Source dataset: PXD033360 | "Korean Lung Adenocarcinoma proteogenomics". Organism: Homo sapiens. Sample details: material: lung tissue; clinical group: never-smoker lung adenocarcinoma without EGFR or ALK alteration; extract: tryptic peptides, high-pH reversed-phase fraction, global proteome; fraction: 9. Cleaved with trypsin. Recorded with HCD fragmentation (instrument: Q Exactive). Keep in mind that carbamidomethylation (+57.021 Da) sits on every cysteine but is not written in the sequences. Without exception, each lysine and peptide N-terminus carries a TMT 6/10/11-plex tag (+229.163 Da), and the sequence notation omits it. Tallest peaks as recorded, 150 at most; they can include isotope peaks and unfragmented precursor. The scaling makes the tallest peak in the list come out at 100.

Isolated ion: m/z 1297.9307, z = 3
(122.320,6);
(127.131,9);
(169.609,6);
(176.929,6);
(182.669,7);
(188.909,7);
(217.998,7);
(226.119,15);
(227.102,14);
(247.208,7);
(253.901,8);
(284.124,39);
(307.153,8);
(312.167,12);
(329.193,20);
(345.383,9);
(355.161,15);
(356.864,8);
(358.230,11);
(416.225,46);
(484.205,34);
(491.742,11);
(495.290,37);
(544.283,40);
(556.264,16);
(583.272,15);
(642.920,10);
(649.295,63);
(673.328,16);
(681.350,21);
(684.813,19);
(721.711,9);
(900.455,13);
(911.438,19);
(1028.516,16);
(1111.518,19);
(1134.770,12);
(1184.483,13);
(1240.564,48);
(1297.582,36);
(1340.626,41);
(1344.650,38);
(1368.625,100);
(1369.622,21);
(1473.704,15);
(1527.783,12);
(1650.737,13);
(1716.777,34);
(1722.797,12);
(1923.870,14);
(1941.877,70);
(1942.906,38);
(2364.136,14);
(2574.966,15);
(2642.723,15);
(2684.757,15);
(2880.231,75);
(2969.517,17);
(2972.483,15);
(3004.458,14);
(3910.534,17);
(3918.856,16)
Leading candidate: GAHGETEAEEGAPEGAEVPQGGEETSGAQQVEGASPGR
Est. probability: 99%
Modifications: only the fixed ones; Monoisotopic mass: 3890.7630 Da; Precursor mass error: +1.9 ppm; Cleavages seen: 20 of 37; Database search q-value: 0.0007; Protein's organism: Homo sapiens; Neutral mass: 3890.770 Da; Order taken from the database: G1-A2, G4-E5, T6-E7, P13-A16, E17-V18, P19-Q20, G21-E23, T25-A28, Q30-V31, G33-A34, P36-R38
Peak annotations:
- 329.193: y(3)
- 416.225: y(4)
- 544.283: y(6)
- 673.328: y(7)
- 900.455: y(9)
- 1028.516: y(10)
- 1344.650: y(14)
- 1473.704: y(15)
- 1716.777: y(18)
- 1941.877: y(20)
- 358.230: b(2)
- 495.290: b(3)
- 681.350: b(5)
- 911.438: b(7)
- 491.742: b(8)++
- 1111.518: b(9)
- 556.264: b(9)++
- 1240.564: b(10)
- 649.295: b(11)++
- 1368.625: b(12)
- 684.813: b(12)++
- 1722.797: b(16)
- 312.167: y(3)-NH3
- 1923.870: y(20)-H2O
- 1340.626: a(12)
- 226.119: int(PQ)
- 227.102: int(PE)
- 284.124: int(PEG)
- 355.161: int(EGAP)
- 484.205: int(PEGAE)
- 583.272: int(PEGAEV)
- 127.131: reporter ion
- 1369.622: b(12) isotope